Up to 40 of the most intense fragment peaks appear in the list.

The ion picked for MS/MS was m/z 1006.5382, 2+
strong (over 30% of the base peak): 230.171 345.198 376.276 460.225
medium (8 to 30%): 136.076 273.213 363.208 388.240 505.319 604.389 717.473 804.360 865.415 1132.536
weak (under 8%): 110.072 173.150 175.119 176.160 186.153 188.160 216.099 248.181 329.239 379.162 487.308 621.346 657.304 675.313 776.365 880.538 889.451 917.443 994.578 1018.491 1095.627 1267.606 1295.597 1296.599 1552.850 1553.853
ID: [TMT6plex]-DDGGTEITNYIVEK[TMT6plex], 0.99
PTMs: a TMT 6/10/11-plex tag on the N-terminus and a TMT 6/10/11-plex tag on K14 | Intensity explained: 79% | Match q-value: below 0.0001 | Protein's organism: Mus musculus | Residues whose order the peaks leave open: G3-T5
Annotation:
  136.076 immonium Y
  216.099 int(TN)
  230.171 intact tag
  345.198 b1
  376.276 y1
  379.162 int(TNY)
  460.225 b2
  487.308 y2-H2O
  505.319 y2
  604.389 y3
  657.304 b5-H2O
  675.313 b5
  717.473 y4
  776.365 a6
  804.360 b6
  880.538 y5
  889.451 a7
  917.443 b7
  994.578 y6
  1018.491 b8
  1095.627 y7
  1132.536 b9
  1267.606 a10
  1295.597 b10
  1296.599 b10 isotope
  1552.850 y12
  1553.853 y12 isotope

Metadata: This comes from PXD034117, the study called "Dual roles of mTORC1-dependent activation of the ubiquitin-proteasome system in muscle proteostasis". Biological source: Mus musculus. The sample: material: skeletal muscle. The digestion used trypsin. These spectra were measured on Q Exactive HF.